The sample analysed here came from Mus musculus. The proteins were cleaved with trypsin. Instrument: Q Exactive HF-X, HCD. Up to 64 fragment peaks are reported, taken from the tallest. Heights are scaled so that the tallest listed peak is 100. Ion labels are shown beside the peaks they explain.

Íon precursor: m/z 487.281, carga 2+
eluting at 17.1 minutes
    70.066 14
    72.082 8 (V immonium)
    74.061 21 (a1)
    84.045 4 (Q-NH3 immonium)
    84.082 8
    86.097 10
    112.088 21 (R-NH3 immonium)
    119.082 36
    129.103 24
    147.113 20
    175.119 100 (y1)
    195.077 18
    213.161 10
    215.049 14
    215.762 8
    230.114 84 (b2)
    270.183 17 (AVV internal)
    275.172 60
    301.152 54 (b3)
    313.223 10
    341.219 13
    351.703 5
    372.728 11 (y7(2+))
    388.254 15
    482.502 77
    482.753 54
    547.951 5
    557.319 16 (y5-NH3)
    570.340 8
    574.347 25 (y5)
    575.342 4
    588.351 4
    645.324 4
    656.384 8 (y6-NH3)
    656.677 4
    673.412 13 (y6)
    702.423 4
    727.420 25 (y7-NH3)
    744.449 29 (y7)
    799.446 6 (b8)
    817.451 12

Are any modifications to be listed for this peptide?
No modifications to list.

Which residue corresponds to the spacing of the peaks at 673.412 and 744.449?
The residue matching the gap of 71.037 is alanine (A), residue mass 71.037.

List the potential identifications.
1) TQAVVSGRR (secure, 98%)